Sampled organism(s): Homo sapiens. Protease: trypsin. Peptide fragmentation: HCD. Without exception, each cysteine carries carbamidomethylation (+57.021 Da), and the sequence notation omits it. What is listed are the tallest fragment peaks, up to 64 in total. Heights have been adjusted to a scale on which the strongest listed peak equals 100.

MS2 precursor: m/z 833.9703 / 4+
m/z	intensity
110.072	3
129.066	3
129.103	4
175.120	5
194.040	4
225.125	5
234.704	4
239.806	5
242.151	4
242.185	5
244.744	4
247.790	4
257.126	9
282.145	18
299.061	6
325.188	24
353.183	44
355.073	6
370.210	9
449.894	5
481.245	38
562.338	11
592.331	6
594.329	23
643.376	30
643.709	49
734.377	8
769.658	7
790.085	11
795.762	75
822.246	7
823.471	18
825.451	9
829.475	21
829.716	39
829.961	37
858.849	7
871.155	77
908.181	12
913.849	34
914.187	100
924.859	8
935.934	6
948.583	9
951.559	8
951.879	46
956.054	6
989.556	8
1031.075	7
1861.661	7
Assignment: [Gln->pyro-Glu]-QIGAQLKLLPMNDQIRELQTIIRDKTASR - good
Elemental formula: C144H250N44O44S
Precursor mass error: +3.7 ppm
Matched intensity: 76%
Species: Homo sapiens
Order not fixed by the main ion series: Q1-I2, P10-D13, Q14-D24, K25-S28
Labelled peaks: y1 +R = 175.120 | y5 = 562.338 | y16³⁺ = 643.376 | y20³⁺ = 795.762 | y22³⁺ +LL = 871.155 | y23³⁺ +K = 913.849 | y24³⁺ +L = 951.559 | b2 +[Gln->pyro-Glu]-QI = 225.125 | b3 +G = 282.145 | b4 +A = 353.183 | b5 +Q = 481.245 | b6 +L = 594.329 | b9 +KLL = 948.583 | y16-NH3²⁺ = 956.054 | a4 = 325.188 | precursor-H2O⁴⁺ = 829.475 | precursor-NH3⁴⁺ = 829.716 | int GA = 129.066 | int QL = 242.151 | int GAQ = 257.126 | int IGAQ = 370.210 | y16³⁺ isotope = 643.709 | precursor-NH3⁴⁺ isotope = 829.961 | y23³⁺ isotope = 914.187